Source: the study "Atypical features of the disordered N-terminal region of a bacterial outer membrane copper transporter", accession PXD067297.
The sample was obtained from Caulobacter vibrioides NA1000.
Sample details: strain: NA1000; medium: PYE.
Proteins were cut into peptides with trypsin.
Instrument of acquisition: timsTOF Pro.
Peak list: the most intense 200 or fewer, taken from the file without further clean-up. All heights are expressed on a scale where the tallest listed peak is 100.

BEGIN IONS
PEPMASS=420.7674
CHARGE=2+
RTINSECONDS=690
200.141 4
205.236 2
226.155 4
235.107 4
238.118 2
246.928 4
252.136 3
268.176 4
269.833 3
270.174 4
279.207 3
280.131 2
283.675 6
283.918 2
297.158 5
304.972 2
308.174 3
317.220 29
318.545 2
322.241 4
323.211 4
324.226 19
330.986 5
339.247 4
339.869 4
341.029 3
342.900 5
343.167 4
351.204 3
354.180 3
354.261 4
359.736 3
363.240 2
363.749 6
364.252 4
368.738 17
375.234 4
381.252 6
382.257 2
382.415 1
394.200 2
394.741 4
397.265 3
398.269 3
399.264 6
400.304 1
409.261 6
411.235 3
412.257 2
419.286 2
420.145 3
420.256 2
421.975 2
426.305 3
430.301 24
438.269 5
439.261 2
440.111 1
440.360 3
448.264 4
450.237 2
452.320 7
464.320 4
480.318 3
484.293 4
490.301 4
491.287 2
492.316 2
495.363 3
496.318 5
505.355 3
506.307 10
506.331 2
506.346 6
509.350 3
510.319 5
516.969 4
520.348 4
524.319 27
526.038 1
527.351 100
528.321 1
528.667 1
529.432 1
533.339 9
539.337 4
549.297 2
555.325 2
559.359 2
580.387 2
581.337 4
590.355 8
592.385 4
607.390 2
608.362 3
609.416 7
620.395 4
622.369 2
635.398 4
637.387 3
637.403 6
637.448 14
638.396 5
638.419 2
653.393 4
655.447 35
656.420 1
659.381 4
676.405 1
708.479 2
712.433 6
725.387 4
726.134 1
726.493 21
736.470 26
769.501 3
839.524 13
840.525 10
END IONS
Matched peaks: 317.220 = y_3+ | 430.301 = y_4+ | 527.351 = y_5+ | 655.447 = y_6+ | 726.493 = y_7+ | 363.749 = y_7++ | 411.235 = b_4+ | 524.319 = b_5+ | 637.403 = b_6+ | 510.319 = y_5-NH3+ | 638.419 = y_6-NH3+ | 297.158 = b_3-NH3+ | 506.307 = b_5-H2O+ | 676.405 = b_7-H2O+ | 412.257 = prec-NH3++ | 840.525 = prec+ | 200.141 = int(AK) | 226.155 = int(KP) | 324.226 = int(PLL) | 381.252 = int(PLLG) | 452.320 = int(KPLL) | 364.252 = y_7++ iso1 | 382.257 = int(PLLG) iso1
Assignment: NAKPLLGK
ID confidence: 99%
Modifications: none; Molecular formula: C38H69N11O10; Precursor mass error: -3.1 ppm; Matched intensity: 47%; Bonds covered: 6 of 7; From protein: Electron transfer flavoprotein-ubiquinone oxidoreductase (fzeA, A0A0H3C7Z9); Position in protein: 390-397; Order taken from the database: G7-K8